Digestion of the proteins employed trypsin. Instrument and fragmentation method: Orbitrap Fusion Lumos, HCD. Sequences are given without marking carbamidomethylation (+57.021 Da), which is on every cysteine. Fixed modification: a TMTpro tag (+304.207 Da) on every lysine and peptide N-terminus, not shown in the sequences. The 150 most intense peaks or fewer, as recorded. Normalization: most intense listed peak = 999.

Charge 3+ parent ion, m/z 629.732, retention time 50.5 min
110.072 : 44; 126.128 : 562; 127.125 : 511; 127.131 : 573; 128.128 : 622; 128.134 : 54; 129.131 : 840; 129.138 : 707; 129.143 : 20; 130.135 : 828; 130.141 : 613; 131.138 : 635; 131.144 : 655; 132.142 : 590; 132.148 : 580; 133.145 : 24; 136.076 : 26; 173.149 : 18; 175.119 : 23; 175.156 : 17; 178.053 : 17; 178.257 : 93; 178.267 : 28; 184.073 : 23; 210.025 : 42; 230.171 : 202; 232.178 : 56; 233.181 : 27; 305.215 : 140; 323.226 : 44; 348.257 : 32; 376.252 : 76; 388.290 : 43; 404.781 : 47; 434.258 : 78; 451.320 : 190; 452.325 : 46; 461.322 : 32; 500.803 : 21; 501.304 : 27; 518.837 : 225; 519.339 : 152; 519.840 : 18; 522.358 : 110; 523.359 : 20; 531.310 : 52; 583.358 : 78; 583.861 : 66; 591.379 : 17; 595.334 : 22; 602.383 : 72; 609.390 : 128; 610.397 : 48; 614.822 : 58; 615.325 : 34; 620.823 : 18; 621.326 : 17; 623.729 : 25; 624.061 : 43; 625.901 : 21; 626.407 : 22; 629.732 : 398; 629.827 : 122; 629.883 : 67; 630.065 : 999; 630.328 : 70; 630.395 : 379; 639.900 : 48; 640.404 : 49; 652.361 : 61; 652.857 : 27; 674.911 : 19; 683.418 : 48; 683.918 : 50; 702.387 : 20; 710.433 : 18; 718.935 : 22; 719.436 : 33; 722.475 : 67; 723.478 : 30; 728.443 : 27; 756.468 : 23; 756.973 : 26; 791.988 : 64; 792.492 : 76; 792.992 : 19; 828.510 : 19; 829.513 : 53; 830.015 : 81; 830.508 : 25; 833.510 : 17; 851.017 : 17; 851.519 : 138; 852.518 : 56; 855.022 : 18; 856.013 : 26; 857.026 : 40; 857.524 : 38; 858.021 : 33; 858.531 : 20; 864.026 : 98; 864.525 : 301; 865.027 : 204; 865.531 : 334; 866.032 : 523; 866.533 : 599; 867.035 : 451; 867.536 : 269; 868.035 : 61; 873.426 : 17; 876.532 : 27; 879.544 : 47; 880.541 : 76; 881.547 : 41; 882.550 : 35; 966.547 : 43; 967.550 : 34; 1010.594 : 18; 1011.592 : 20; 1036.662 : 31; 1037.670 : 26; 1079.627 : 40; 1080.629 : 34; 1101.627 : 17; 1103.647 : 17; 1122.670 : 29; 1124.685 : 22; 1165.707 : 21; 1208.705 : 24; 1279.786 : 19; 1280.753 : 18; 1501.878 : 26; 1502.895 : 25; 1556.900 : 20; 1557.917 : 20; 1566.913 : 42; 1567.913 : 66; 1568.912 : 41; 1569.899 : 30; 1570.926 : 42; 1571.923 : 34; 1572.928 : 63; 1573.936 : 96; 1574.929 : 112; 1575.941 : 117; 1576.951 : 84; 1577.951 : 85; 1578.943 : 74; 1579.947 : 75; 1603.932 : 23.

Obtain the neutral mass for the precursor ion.
1886.174 Da, i.e. (m/z − 1.00728) × 3.

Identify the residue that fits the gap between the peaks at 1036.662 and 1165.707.
Observed difference: 129.045. Matching residue: glutamate (E). Residue mass: 129.043.

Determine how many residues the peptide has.
Its length is 9 residues.

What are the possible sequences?
1. AKLDELSAK (99%)

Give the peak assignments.
451.320 y1, 522.358 y2, 609.390 y3, 722.475 y4, 851.519 y5, 966.547 y6, 1079.627 y7, 756.468 y8^2+, 376.252 b1, 404.781 b2^2+, 461.322 b3^2+, 1036.662 b4, 518.837 b4^2+, 1165.707 b5, 583.358 b5^2+, 639.900 b6^2+, 683.418 b7^2+, 718.935 b8^2+, 591.379 y3-H2O, 833.510 y5-H2O, 531.310 y7-H2O^2+, 348.257 a1, 623.729 prec-H2O^3+, 629.732 prec^3+, 305.215 cleaved tag, 126.128 tag reporter, 127.125 tag reporter, 127.131 tag reporter, 128.128 tag reporter, 128.134 tag reporter, 129.131 tag reporter, 129.138 tag reporter, 129.143 tag reporter, 130.135 tag reporter, 130.141 tag reporter, 131.138 tag reporter, 131.144 tag reporter, 132.142 tag reporter, 132.148 tag reporter, 133.145 tag reporter, 452.325 y1 isotope, 519.339 b4^2+ isotope, 519.840 b4^2+ 2nd isotope, 523.359 y2 isotope, 583.861 b5^2+ isotope, 610.397 y3 isotope, 624.061 prec-H2O^3+ isotope, 640.404 b6^2+ isotope, 683.918 b7^2+ isotope, 719.436 b8^2+ isotope, 723.478 y4 isotope, 756.973 y8^2+ isotope, 852.518 y5 isotope, 967.550 y6 isotope, 1037.670 b4 isotope, 1080.629 y7 isotope

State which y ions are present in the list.
y1, y2, y3, y4, y5, y6, y7 and y8.